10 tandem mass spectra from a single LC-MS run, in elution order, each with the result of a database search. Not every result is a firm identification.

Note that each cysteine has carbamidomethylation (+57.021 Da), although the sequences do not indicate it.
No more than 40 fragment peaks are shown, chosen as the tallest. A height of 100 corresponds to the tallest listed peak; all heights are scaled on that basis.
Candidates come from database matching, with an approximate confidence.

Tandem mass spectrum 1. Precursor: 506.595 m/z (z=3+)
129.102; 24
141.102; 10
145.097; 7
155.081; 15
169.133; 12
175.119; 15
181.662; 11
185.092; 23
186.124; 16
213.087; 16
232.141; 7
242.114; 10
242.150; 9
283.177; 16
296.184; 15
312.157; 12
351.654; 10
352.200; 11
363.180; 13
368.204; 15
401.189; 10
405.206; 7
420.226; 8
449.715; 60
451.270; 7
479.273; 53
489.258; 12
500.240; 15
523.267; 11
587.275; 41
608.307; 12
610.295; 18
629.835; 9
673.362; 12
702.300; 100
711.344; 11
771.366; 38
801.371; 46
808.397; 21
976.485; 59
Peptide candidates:
1. ATSPGKPAPTSGQYR (near certain, 99%)
Annotation: {"145.097": "a2", "155.081": "b2-H2O", "175.119": "y1", "242.114": "b3-H2O", "283.177": "PGK internal", "420.226": "y12^3+", "451.270": "PGKPA internal", "489.258": "b11-H2O^2+", "523.267": "y4", "610.295": "y5", "629.835": "y12^2+", "711.344": "y6", "808.397": "y7", "976.485": "y9"}

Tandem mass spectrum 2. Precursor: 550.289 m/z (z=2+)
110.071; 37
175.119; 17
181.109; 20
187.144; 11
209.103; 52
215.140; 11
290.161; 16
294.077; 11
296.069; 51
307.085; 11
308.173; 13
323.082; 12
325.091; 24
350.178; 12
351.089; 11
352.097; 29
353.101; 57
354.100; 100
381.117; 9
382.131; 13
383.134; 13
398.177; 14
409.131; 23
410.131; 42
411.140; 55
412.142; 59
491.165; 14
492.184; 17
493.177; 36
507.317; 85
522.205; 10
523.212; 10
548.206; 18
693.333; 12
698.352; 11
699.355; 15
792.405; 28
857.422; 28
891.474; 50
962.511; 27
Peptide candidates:
1. HAVVICTGSR (near certain, 99%)
Annotation: {"110.071": "H immonium", "175.119": "y1", "181.109": "a2", "209.103": "b2", "290.161": "b3-H2O", "308.173": "b3", "693.333": "y6", "792.405": "y7", "891.474": "y8", "962.511": "y9"}

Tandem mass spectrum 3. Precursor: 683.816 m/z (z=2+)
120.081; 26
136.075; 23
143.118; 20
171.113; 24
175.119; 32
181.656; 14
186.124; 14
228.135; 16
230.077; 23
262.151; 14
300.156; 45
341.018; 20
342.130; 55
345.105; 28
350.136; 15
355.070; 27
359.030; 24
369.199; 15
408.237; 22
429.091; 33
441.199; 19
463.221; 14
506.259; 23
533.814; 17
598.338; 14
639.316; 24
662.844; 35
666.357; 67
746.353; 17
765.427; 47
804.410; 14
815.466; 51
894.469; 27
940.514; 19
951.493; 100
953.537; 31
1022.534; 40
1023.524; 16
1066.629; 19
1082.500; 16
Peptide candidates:
1. DGGDAGEVTW[+3.9949]LSR (very likely, 85%)
Annotation: {"175.119": "y1", "230.077": "b3", "262.151": "y2", "345.105": "b4", "666.357": "y5", "765.427": "y6", "894.469": "y7", "951.493": "y8", "1022.534": "y9"}

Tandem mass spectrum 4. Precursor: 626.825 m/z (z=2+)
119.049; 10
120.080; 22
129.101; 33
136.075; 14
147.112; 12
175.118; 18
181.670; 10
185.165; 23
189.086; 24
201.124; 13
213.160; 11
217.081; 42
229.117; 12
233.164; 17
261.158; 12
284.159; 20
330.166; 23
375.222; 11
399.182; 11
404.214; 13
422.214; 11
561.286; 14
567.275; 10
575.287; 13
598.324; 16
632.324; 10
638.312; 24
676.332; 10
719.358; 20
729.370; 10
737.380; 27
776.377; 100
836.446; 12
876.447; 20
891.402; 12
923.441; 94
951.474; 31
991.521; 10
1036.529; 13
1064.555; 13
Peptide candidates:
1. STLDVVAYAGEK (near certain, 99%)
Annotation: {"129.101": "y1-H2O", "136.075": "Y immonium", "147.112": "y1", "189.086": "b2", "284.159": "b3-H2O", "330.166": "TLD internal", "399.182": "b4-H2O", "404.214": "y4", "567.275": "y5", "638.312": "y6", "737.380": "y7", "836.446": "y8", "951.474": "y9", "1064.555": "y10"}

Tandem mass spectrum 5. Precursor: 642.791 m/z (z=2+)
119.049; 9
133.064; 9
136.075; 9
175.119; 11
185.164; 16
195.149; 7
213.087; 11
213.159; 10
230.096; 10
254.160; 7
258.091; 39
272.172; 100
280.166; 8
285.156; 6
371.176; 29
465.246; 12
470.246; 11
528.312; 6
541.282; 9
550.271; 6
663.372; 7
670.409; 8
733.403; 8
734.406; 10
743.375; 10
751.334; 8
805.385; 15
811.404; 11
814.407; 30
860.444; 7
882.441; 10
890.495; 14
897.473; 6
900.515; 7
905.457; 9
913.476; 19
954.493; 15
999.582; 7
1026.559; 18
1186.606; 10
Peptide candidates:
1. AGNCALESMGFK (toss-up, 60%)
Annotation: {"811.404": "y7", "882.441": "y8"}

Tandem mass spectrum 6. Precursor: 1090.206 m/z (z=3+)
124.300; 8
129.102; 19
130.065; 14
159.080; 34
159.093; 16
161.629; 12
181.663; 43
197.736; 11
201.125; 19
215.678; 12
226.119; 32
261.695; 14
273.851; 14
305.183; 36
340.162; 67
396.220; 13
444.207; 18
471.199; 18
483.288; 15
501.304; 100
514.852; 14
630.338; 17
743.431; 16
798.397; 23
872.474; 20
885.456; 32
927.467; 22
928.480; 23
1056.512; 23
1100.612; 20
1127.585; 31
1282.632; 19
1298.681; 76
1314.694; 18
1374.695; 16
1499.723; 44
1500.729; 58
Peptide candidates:
1. VGVGMTRPEVTWGEPQNMPTDIELEPVTGK at M+1 (very likely, 90%)
Annotation: {"129.102": "a2", "159.093": "W immonium", "201.125": "VT internal", "226.119": "PQ internal", "305.183": "y3", "340.162": "PQN internal", "471.199": "PQNM internal", "483.288": "y5-H2O", "501.304": "y5", "630.338": "y6", "743.431": "y7", "872.474": "y8", "927.467": "b9", "1127.585": "b11", "1298.681": "y12", "1499.723": "b14", "1500.729": "b14 M+1"}

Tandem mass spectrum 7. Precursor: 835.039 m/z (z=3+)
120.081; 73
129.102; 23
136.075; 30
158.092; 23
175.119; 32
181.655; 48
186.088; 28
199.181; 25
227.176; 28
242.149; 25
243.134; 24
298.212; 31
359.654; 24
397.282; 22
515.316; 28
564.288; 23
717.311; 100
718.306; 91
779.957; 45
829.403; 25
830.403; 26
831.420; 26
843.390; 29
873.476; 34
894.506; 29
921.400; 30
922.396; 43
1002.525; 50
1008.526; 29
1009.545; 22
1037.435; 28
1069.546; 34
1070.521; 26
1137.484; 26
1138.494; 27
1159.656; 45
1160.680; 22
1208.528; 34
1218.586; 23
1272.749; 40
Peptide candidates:
1. NATTVGMATIEEFTDGFPNCNGR at M+1 (very likely, 85%)
Annotation: {"120.081": "F immonium", "158.092": "a2", "175.119": "y1", "186.088": "b2", "717.311": "y6", "921.400": "y8", "922.396": "y8 M+1", "1137.484": "y10", "1138.494": "y10 M+1", "1218.586": "b12"}

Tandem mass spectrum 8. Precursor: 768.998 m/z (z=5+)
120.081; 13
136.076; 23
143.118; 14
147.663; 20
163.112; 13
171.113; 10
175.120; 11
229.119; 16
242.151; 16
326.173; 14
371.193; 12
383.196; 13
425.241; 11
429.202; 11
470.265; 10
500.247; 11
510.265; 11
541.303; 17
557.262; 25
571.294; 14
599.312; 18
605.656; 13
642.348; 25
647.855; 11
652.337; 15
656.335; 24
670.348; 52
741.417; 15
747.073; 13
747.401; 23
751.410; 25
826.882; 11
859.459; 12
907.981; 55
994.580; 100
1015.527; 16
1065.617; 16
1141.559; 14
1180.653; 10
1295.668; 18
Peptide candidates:
1. GVQPM[+15.9949]LDAVVDYLPSPLDVPPAIGHAPAKEDEEVVR at M+1 (toss-up, 60%)
Annotation: {"136.076": "Y immonium", "175.120": "y1", "429.202": "y7-H2O^2+", "605.656": "y17^3+", "747.073": "y21^3+", "747.401": "y21^3+ M+1", "859.459": "y16^2+", "907.981": "y17^2+", "1141.559": "b11"}

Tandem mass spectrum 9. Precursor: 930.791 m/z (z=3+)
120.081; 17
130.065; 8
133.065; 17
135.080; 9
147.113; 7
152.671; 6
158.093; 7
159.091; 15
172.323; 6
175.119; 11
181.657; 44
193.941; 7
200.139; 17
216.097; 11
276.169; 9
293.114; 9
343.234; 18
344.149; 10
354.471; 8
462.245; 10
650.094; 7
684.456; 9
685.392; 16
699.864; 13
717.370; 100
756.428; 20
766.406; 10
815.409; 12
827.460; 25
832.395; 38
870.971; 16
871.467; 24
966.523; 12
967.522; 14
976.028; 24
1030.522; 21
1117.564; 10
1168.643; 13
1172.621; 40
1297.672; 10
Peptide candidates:
1. TPLLSNLTGSWMSDQQVVDPASWTR at M+1 (very likely, 90%)
Annotation: {"158.093": "y1-NH3", "159.091": "W immonium", "175.119": "y1", "276.169": "y2", "462.245": "y3", "717.370": "y6", "832.395": "y7", "966.523": "b10-H2O", "967.522": "b10-NH3", "1030.522": "y9"}

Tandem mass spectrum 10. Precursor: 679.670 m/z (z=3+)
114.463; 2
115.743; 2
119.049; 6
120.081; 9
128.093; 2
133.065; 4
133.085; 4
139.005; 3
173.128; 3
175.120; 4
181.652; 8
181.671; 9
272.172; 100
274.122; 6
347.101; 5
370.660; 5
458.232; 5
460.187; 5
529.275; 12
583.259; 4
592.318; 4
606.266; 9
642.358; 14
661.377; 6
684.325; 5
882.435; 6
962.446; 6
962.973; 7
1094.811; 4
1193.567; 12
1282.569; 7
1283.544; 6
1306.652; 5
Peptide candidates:
1. ICDAISDSVLDALLAADPR plus a sodium ion in place of a proton (+21.982 Da), site not determined (very likely, 90%)
Annotation: {"175.120": "y1", "272.172": "y2", "274.122": "b2", "347.101": "CDA internal", "458.232": "y4", "460.187": "b4", "529.275": "y5", "642.358": "y6", "882.435": "y17^2+", "962.446": "y18^2+", "1282.569": "b12"}

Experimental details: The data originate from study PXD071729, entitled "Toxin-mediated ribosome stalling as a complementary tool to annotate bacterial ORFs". Sampled organism(s): Mycobacterium tuberculosis H37Rv. Proteins were cut into peptides with trypsin. The instrument used was Orbitrap Eclipse.